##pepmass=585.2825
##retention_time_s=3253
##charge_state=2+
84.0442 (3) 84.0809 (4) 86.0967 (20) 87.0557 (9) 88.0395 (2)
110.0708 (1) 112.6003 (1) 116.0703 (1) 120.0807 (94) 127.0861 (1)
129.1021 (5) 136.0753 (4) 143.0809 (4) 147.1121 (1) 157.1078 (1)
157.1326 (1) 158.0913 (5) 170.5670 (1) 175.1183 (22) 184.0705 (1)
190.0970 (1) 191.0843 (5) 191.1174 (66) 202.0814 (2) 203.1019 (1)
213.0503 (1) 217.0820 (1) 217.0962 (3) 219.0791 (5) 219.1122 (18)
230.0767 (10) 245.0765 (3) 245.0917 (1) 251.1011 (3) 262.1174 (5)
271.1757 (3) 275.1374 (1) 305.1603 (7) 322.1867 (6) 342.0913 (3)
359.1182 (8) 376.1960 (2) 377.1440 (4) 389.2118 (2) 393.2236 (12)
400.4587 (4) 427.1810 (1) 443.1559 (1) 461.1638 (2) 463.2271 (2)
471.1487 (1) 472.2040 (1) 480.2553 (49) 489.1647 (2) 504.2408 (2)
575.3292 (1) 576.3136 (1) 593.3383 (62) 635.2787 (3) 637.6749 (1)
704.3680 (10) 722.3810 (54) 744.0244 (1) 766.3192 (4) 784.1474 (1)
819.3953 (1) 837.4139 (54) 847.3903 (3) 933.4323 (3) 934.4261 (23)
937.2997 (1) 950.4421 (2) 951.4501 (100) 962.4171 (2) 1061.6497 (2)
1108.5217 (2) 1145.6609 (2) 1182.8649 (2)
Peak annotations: 175.1183 y1, 322.1867 y2, 393.2236 y3, 480.2553 y4, 593.3383 y5, 722.3810 y6, 837.4139 y7, 951.4501 y8, 219.1122 b2, 157.1078 y1-H2O, 158.0913 y1-NH3, 376.1960 y3-NH3, 463.2271 y4-NH3, 575.3292 y5-H2O, 576.3136 y5-NH3, 704.3680 y6-H2O, 819.3953 y7-H2O, 933.4323 y8-H2O, 934.4261 y8-NH3, 191.1174 a2, 305.1603 a3, 202.0814 internal-ND-CO, 217.0820 internal-DE-CO, 230.0767 internal-ND, 245.0765 internal-DE, 262.1174 internal-FN, 359.1182 internal-NDE, 377.1440 internal-FND, 472.2040 internal-NDEL, 84.0442 imm. E-H2O, 86.0967 imm. L/I, 87.0557 imm. N, 88.0395 imm. D, 120.0807 imm. F
Possible identities: {"AFNDELSAFR": "99%"}
PTMs: none | Formula: C52H76N14O17 | Calculated mass: 1168.5513 Da | Mass error: -0.7 ppm | Bond coverage: 8 of 9 | Measured neutral mass: 1168.550 Da

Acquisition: The biological material was derived from Schistosoma mansoni. Recorded for this sample: material: esophageal fragment of adult worm; time: adult, 45 days after mouse infection. The proteins underwent trypsin digestion. The instrument in this experiment was Q Exactive HF.